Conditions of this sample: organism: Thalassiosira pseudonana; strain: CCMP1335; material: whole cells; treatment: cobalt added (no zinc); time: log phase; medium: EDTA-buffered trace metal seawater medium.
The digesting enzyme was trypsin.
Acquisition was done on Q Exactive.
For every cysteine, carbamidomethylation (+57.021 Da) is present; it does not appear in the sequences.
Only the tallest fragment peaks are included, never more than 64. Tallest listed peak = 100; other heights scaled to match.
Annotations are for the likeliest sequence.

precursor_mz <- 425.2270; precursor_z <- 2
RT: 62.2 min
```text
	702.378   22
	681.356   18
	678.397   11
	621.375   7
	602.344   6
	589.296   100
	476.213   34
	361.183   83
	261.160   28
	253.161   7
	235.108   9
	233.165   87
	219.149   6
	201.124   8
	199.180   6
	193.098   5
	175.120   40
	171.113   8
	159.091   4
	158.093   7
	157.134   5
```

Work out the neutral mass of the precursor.
Taking the proton mass 1.00728 off the m/z and then multiplying by 2 gives 848.439 Da.

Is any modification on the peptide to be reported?
No.

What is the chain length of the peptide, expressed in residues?
Number of residues: 7.

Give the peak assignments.
m/z 175.120: y1 +R
m/z 361.183: y3 +GE
m/z 476.213: y4 +D
m/z 589.296: y5 +L
m/z 702.378: y6 +L
m/z 261.160: b2 +FL
m/z 158.093: y1-NH3
m/z 233.165: a2

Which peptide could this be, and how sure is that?
1) FLLDGER (0.99)

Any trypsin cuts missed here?
None.

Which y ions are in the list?
y1, y3, y4, y5 and y6.